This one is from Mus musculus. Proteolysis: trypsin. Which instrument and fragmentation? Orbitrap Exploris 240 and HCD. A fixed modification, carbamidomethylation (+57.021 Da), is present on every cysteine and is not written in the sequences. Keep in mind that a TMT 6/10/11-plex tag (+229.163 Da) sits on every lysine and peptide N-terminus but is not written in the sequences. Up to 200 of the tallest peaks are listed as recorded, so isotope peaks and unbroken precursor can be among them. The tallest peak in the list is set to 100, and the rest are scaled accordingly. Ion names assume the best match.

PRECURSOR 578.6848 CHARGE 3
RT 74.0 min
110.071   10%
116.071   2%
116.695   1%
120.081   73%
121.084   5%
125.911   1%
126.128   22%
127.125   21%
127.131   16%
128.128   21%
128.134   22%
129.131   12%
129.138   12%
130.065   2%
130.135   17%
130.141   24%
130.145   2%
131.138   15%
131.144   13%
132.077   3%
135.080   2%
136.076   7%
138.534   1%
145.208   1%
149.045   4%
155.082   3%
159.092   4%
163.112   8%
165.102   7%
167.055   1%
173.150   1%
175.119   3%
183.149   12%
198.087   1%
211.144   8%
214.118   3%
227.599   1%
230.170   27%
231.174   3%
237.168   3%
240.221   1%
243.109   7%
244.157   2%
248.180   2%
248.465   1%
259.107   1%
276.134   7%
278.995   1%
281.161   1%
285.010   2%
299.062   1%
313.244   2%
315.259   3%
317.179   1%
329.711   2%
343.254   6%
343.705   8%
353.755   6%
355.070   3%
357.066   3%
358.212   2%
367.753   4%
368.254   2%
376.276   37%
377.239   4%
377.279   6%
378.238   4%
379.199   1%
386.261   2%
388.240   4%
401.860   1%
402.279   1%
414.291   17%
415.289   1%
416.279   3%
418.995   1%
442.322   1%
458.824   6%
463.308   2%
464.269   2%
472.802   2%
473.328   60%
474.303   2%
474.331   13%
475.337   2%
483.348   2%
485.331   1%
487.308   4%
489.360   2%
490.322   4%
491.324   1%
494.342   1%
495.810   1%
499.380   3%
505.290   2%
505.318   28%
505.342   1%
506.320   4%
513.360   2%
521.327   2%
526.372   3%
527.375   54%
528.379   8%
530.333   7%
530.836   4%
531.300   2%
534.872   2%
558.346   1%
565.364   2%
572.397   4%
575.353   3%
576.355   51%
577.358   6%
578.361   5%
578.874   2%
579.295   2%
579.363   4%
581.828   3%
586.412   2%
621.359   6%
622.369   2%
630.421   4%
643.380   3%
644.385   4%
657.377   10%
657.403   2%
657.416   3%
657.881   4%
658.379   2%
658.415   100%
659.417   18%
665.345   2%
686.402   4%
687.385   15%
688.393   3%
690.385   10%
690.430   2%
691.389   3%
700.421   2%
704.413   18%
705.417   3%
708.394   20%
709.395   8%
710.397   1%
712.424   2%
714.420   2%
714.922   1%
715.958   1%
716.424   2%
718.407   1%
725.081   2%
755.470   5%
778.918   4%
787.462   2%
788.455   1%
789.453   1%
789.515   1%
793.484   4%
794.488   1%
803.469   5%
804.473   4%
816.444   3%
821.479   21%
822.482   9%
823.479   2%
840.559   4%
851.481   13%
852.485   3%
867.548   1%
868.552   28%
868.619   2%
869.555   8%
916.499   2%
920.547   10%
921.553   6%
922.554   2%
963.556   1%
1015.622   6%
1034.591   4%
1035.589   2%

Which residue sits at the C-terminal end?
Lysine, i.e. K.

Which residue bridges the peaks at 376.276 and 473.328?
The match is proline (P): gap 97.052, residue mass 97.053.

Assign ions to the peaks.
376.276 (y1 +K); 473.328 (y2 +P); 237.168 (y2^2); 572.397 (y3 +V); 377.239 (b1 +F); 490.322 (b2 +L); 621.359 (b3 +M); 708.394 (b4 +S); 821.479 (b5 +L); 920.547 (b6 +V); 1034.591 (b7 +N); 505.318 (y7-NH3^2); 690.385 (b4-H2O); 803.469 (b5-H2O); 793.484 (a5); 120.081 (imm. F); 230.170 (tag ion); 126.128 (reporter); 127.125 (reporter); 127.131 (reporter); 128.128 (reporter); 128.134 (reporter); 129.131 (reporter); 129.138 (reporter); 130.135 (reporter); 130.141 (reporter); 130.145 (reporter); 131.138 (reporter); 131.144 (reporter); 121.084 (imm. F M+1); 231.174 (tag ion M+1); 377.279 (y1 M+1); 474.331 (y2 M+1); 475.337 (y2 M+2); 491.324 (b2 M+1); 691.389 (b4-H2O M+1); 709.395 (b4 M+1); 710.397 (b4 M+2); 794.488 (a5 M+1); 804.473 (b5-H2O M+1); 822.482 (b5 M+1); 823.479 (b5 M+2); 921.553 (b6 M+1); 922.554 (b6 M+2); 1035.589 (b7 M+1)

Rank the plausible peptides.
#1 FLMSLVNQVPK, probability 0.99